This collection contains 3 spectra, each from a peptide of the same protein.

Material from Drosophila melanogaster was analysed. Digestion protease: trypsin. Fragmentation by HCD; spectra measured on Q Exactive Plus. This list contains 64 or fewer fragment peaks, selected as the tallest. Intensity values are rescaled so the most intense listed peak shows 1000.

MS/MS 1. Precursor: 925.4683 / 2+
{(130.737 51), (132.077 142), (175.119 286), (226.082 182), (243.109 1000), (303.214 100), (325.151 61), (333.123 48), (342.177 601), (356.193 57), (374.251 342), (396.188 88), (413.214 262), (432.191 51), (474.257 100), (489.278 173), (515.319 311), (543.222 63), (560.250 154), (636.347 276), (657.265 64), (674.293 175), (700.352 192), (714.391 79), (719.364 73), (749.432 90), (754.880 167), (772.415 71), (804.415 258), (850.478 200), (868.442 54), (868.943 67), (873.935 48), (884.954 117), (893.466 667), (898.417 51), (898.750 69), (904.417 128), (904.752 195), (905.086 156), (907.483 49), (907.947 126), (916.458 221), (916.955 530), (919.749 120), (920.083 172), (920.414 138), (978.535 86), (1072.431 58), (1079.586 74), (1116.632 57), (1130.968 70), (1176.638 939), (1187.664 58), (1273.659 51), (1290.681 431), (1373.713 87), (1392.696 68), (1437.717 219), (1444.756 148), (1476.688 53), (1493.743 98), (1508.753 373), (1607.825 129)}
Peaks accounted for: 175.119 y1; 303.214 y2; 374.251 y3; 489.278 y4; 636.347 y5; 749.432 y6; 850.478 y7; 978.535 y8; 1079.586 y9; 1176.638 y10; 1290.681 y11; 1437.717 y12; 719.364 y12 2+; 1508.753 y13; 754.880 y13 2+; 1607.825 y14; 804.415 y14 2+; 868.442 y15 2+; 243.109 b2; 342.177 b3; 413.214 b4; 560.250 b5; 674.293 b6; 1476.688 b13; 1273.659 y11-NH3; 1373.713 y12-CH4SO; 1444.756 y13-CH4SO; 772.415 y14-CH4SO 2+; 226.082 b2-NH3; 325.151 b3-NH3; 396.188 b4-NH3; 543.222 b5-NH3; 657.265 b6-NH3; 893.466 precursor-CH4SO 2+; 916.458 precursor-H2O 2+; 916.955 precursor-NH3 2+; 333.123 internal AM(+15.99)N; 432.191 internal VAM(+15.99)N; 868.943 y15 2+ iso1
Proposed sequence: NQVAM(+15.99)NPTQTIFDAKR (confident)

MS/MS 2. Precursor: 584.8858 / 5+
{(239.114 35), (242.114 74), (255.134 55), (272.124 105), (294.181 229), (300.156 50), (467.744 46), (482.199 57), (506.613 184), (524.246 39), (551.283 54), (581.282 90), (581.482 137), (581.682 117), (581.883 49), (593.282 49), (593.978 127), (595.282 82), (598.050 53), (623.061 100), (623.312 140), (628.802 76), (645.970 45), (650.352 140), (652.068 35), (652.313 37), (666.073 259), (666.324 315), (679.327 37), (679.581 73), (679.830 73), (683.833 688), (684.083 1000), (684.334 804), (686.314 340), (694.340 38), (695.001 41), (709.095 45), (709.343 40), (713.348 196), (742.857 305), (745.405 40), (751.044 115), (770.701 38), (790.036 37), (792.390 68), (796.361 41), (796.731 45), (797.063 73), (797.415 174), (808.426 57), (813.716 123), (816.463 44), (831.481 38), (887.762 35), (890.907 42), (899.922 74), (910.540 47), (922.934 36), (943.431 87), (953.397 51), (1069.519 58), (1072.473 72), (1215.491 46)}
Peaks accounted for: 294.181 y2; 551.283 y4; 650.352 y5; 797.415 y6; 467.744 y7 2+; 506.613 y12 3+; 593.978 y14 3+; 694.340 y17 3+; 1069.519 y18 2+; 713.348 y18 3+; 751.044 y19 3+; 796.731 y20 3+; 887.762 y23 3+; 943.431 b18 2+; 242.114 b3-H2O; 581.282 precursor-H2O 5+; 581.482 precursor-NH3 5+; 581.682 precursor-NH3 5+ iso1; 581.883 precursor-NH3 5+ iso2; 797.063 y20 3+ iso1
Proposed sequence: STAGDTHLGGEDFDNRLVTHFVQEFK (confident)

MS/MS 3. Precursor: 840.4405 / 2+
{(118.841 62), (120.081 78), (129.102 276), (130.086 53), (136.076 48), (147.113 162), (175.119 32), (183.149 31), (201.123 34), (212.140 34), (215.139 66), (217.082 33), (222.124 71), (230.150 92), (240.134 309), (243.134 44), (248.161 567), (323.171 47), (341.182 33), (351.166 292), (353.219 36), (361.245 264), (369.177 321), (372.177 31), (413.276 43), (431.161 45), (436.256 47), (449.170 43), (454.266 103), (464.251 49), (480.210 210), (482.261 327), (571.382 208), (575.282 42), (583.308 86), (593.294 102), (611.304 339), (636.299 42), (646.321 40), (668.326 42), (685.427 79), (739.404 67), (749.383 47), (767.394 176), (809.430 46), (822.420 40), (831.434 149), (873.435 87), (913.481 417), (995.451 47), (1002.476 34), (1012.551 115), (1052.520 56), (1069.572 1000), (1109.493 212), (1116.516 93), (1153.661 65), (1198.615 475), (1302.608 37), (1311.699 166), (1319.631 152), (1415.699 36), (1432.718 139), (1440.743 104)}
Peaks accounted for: 147.113 y1; 248.161 y2; 361.245 y3; 571.382 y5; 685.427 y6; 913.481 y7; 1012.551 y8; 1069.572 y9; 1198.615 y10; 1311.699 y11; 1440.743 y12; 240.134 b2; 369.177 b3; 482.261 b4; 611.304 b5; 668.326 b6; 767.394 b7; 995.451 b8; 1109.493 b9; 1319.631 b11; 1432.718 b12; 129.102 y1-H2O; 130.086 y1-NH3; 230.150 y2-H2O; 222.124 b2-H2O; 351.166 b3-H2O; 464.251 b4-H2O; 593.294 b5-H2O; 749.383 b7-H2O; 1302.608 b11-NH3; 1415.699 b12-NH3; 212.140 a2; 341.182 a3; 454.266 a4; 583.308 a5; 739.404 a7; 831.434 precursor-H2O 2+; 215.139 internal IT; 243.134 internal EL; 372.177 internal ELE
Proposed sequence: (-17.03)-QKELEGVC(+125.05)NPIITK (confident)
Likely also present: MTDTINEPIM(+15.99)LC(+125.05)R (2+), giving 175.119 y1; 449.170 b4; 873.435 y6; 1002.476 y7; 1116.516 y8

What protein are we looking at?
Heat shock 70 kDa protein cognate 4 (Hsc70-4, P11147).

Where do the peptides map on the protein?
NQVAMNPTQTIFDAKR (57-72), STAGDTHLGGEDFDNRLVTHFVQEFK (221-246), QKELEGVCNPIITK (596-609).

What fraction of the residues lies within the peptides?
9% of the protein: 56 of 651 residues.